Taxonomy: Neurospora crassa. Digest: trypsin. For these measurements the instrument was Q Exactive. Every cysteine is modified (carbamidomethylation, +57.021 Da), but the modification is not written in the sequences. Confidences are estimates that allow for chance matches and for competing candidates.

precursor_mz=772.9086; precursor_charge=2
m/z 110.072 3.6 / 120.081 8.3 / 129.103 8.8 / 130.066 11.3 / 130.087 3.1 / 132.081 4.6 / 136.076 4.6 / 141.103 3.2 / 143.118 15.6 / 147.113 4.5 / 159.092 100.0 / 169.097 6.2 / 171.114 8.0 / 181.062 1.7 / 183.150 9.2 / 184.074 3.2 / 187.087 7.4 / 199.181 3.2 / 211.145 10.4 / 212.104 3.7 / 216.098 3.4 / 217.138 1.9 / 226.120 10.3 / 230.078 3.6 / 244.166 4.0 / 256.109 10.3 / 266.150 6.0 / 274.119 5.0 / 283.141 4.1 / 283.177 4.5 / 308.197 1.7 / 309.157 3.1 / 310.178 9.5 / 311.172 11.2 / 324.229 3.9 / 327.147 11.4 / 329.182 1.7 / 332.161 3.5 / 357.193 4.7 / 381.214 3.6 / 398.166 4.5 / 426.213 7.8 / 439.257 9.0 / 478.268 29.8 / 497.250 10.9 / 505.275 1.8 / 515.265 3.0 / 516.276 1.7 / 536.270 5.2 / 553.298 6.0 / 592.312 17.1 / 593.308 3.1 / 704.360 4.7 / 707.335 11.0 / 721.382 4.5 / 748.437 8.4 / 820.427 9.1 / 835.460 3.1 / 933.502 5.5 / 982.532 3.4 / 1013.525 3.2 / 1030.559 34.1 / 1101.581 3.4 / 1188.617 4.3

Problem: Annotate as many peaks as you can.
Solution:
mz,ion
147.113,y1 +K
310.178,y2 +Y
381.214,y3 +A
478.268,y4 +P
592.312,y5 +N
707.335,y6 +D
820.427,y7 +I
933.502,y8 +L
1030.559,y9 +P
1101.581,y10 +A
1188.617,y11 +S
171.114,b2 +GI
357.193,b3 +W
515.265,b5 +SA
129.103,y1-18
130.087,y1-17
1013.525,y9-17
426.213,b4-18
497.250,b5-18
143.118,a2
141.103,internal AP-28
169.097,internal AP
183.150,internal PL-28
211.145,internal PL
212.104,internal NP
230.078,internal DN
256.109,internal WS-18
274.119,internal WS
283.141,internal NPA
324.229,internal PLI
332.161,internal PAY
398.166,internal DNPA
439.257,internal PLID
553.298,internal PLIDN
136.076,imm Y
159.092,imm W

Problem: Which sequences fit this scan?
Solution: GIWSAPLIDNPAYK (confidence 0.99)

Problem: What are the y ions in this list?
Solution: y1, y2, y3, y4, y5, y6, y7, y8, y9, y10 and y11.